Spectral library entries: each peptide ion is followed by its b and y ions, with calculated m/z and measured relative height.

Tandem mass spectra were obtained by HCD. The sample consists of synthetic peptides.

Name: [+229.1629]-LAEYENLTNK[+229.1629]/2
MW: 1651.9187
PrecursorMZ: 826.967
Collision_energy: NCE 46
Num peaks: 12
343.254 100 b1
376.276 24 y1
414.291 67 b2
490.319 19 y2
543.334 93 b3
591.366 14 y3
704.450 4 y4
706.397 24 b4
818.493 2 y5
835.440 24 b5
949.483 16 b6
1062.567 2 b7

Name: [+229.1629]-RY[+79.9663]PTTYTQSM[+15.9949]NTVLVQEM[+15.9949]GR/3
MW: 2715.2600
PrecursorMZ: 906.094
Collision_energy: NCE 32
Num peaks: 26
175.119 16 y1
232.140 17 y2
379.176 27 y3
386.271 5 b1
414.204 5 b4^2
464.728 10 b5^2
508.218 33 y4
546.260 20 b6^2
596.784 40 b7^2
629.301 14 b2
636.277 64 y5
660.813 64 b8^2
704.329 34 b9^2
735.345 70 y6
777.847 20 b10^2
834.868 40 b11^2
848.429 100 y7
894.916 10 y15^2
934.926 22 b13^2
947.498 45 y8
991.468 39 b14^2
1041.002 16 b15^2
1048.546 23 y9
1091.512 13 b6
1162.589 23 y10
1320.619 14 b8

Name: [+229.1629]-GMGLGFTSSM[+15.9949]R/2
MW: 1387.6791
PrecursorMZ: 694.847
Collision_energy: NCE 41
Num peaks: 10
175.119 90 y1
287.192 38 b1
418.232 28 b2
475.254 52 b3
588.338 42 b4
645.359 100 b5
792.428 44 b6
893.475 21 b7
980.507 12 b8
1067.539 6 b9

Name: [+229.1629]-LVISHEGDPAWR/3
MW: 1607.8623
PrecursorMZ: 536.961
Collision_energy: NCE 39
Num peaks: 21
175.119 14 y1
265.148 1 y4^2
343.254 17 b1
361.198 2 y2
390.252 9 b5^2
432.235 2 y3
442.323 35 b2
454.774 7 b6^2
483.285 4 b7^2
484.223 3 y8^2
529.288 100 y4
540.798 15 b8^2
555.407 29 b3
589.324 4 b9^2
642.439 47 b4
644.315 2 y5
701.337 9 y6
779.498 1 b5
830.379 13 y7
967.438 1 y8
1054.470 2 y9

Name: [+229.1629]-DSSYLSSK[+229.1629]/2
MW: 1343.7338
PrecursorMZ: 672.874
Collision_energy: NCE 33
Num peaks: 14
345.197 93 b1
376.276 65 y1
432.229 40 b2
463.308 52 y2
519.261 48 b3
550.340 100 y3
663.424 57 y4
682.325 77 b4
795.409 65 b5
826.487 35 y5
882.441 36 b6
913.519 36 y6
969.473 11 b7
1000.551 59 y7

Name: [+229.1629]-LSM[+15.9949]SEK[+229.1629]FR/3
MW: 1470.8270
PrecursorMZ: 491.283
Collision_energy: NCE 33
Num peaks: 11
175.119 97 y1
322.187 17 y2
340.226 100 y3^2
343.254 25 b1
404.748 48 y4^2
430.286 24 b2
448.264 41 y5^2
565.297 19 y7^2
575.831 76 b6^2
577.322 17 b3
649.365 44 b7^2

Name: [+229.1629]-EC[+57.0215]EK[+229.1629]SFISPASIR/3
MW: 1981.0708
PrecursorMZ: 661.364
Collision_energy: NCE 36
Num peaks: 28
175.119 100 y1
288.203 6 y2
359.213 30 b1
375.235 3 y3
446.272 3 y4
489.274 9 y9^2
503.276 21 b4^2
519.243 9 b2
543.325 30 y5
546.792 33 b5^2
620.326 64 b6^2
630.357 48 y6
648.286 18 b3
667.903 27 y10^2
676.868 58 b7^2
720.384 88 b8^2
732.425 9 y11^2
743.441 27 y7
768.910 6 b9^2
804.429 36 b10^2
812.440 36 y12^2
847.945 42 b11^2
890.509 21 y8
904.487 39 b12^2
977.541 27 y9
1239.644 6 b6
1352.728 3 b7
1439.760 3 b8

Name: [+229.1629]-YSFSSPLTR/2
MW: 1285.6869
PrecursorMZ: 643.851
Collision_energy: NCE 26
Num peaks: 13
175.119 100 y1
393.234 43 b1
480.266 21 b2
486.303 12 y4
573.336 9 y5
627.334 13 b3
660.367 15 y6
714.366 15 b4
801.398 52 b5
807.436 16 y7
894.468 67 y8
1011.535 38 b7
1112.583 38 b8

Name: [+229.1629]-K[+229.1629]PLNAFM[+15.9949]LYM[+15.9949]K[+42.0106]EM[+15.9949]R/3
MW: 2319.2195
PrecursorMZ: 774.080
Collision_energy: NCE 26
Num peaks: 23
175.119 14 y1
294.218 33 b1^2
322.154 21 y2
399.286 19 b3^2
451.197 9 y3
456.308 40 b4^2
491.826 71 b5^2
522.746 10 y7^2
565.360 94 b6^2
587.428 36 b1
621.302 15 y4
638.878 100 b7^2
669.798 7 y9^2
695.420 77 b8^2
776.952 49 b9^2
850.469 13 b10^2
867.407 31 y13^2
911.608 10 b4
931.401 27 y6
1000.044 19 b12^2
1044.485 18 y7
1129.713 13 b6
1191.521 10 y8

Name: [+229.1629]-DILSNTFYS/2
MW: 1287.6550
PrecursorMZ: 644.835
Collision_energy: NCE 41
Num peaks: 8
269.113 17 y2
345.197 47 b1
458.281 89 b2
571.365 100 b3
658.397 72 b4
772.440 92 b5
873.488 41 b6
1020.556 4 b7

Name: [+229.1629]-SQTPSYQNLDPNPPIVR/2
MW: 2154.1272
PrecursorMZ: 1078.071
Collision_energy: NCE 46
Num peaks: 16
175.119 31 y1
274.187 7 y2
317.202 47 b1
387.271 2 y3
445.261 54 b2
484.324 8 y4
546.308 31 b3
581.377 47 y5
643.361 1 b4
695.420 4 y6
713.378 2 y12^2
730.393 13 b5
792.473 100 y7
893.457 4 b6
1021.515 3 b7
1135.558 3 b8

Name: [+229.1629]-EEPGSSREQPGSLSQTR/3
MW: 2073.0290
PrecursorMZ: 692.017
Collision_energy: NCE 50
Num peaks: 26
175.119 73 y1
276.167 15 y2
359.213 80 b1
404.225 8 y3
486.751 6 b7^2
487.257 5 y9^2
488.255 100 b2
491.257 15 y4
551.272 7 b8^2
551.778 4 y10^2
585.308 9 b3
604.341 9 y5
615.302 22 b9^2
642.330 33 b4
673.345 2 y12^2
691.373 8 y6
692.339 7 b11^2
729.362 17 b5
735.855 6 b12^2
748.395 23 y7
792.397 2 b13^2
793.898 4 y15^2
816.394 10 b6
845.448 62 y8
973.506 11 y9
1102.549 12 y10